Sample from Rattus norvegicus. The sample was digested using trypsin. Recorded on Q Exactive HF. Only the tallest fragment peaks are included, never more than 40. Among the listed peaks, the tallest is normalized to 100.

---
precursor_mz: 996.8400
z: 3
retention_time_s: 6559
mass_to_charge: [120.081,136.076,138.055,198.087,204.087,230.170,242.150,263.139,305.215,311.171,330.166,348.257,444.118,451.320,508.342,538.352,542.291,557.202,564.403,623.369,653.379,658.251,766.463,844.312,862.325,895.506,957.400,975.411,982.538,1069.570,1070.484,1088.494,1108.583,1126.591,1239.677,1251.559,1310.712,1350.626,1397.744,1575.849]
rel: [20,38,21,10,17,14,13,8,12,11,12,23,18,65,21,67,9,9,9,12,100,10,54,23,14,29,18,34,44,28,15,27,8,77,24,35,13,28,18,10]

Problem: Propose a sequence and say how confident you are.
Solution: EC[+57.0215]DGLTDALLYVIQSALGSSEIDSK[+304.2071]
Confidence in the match: near certain, 99%

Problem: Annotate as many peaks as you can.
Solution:
immonium Y 136.08
internal IQ 242.15
internal YV 263.14
tag ion 305.22
internal LTD 330.17
b4-H2O 444.12
y1 451.32
y2 538.35
b5-H2O 557.20
y3 653.38
b6-H2O 658.25
y4 766.46
b8-H2O 844.31
b8 862.33
y5 895.51
b9-H2O 957.40
b9 975.41
y6 982.54
y7 1069.57
b10-H2O 1070.48
b10 1088.49
y8-H2O 1108.58
y8 1126.59
y9 1239.68
b11 1251.56
y10 1310.71
b12 1350.63
y11 1397.74

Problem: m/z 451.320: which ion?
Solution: m/z 451.320 is assigned as y1, that is, the last residue (K), charge 1+.

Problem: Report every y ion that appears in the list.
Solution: y1, y2, y3, y4, y5, y6, y7, y8, y9, y10 and y11.

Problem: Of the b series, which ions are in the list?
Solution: b8, b9, b10, b11 and b12.

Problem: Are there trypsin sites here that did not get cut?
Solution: Missed sites: 0.